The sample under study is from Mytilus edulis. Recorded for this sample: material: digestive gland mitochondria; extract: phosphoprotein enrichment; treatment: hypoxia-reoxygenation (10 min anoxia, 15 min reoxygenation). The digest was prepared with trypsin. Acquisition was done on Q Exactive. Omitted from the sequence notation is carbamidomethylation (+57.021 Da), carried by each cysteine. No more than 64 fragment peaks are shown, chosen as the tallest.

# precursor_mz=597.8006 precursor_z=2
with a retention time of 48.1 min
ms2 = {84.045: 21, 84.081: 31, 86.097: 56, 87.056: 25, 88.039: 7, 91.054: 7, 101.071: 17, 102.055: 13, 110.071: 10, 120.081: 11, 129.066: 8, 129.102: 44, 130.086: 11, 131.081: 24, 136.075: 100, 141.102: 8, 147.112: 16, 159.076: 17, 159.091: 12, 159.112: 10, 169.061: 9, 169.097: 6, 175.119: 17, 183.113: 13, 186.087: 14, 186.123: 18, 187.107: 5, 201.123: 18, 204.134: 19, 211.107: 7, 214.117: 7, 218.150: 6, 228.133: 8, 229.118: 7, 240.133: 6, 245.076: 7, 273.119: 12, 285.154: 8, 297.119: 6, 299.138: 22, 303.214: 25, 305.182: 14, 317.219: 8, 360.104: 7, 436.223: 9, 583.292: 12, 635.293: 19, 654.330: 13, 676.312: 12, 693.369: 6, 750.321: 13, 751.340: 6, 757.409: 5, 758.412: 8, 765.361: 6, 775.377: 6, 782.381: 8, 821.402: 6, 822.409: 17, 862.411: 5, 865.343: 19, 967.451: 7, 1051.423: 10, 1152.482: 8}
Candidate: LNGQQAFMTGK - 99%
Mods: none
Monoisotopic mass: 1193.5863 Da
Error: +0.3 ppm
Source protein: Peroxisomal multifunctional enzyme type 2 (MEDL_66779, A0A8S3VDI8)
Peak annotations: imm. Q-NH3 (84.05), imm. K-NH3 (84.08), imm. L/I (86.10), imm. N (87.06), imm. Q (101.07), imm. F (120.08), y(1)-H2O (129.10), y(1)-NH3 (130.09), y(1) (147.11), y(2)-H2O (186.12), y(2)-NH3 (187.11), y(2) (204.13), b(2)-NH3 (211.11), b(2) (228.13), b(3) (285.15), y(3) (305.18), y(4) (436.22), y(5) (583.29), y(6) (654.33), y(7)-NH3 (765.36), y(7) (782.38), y(9) (967.45)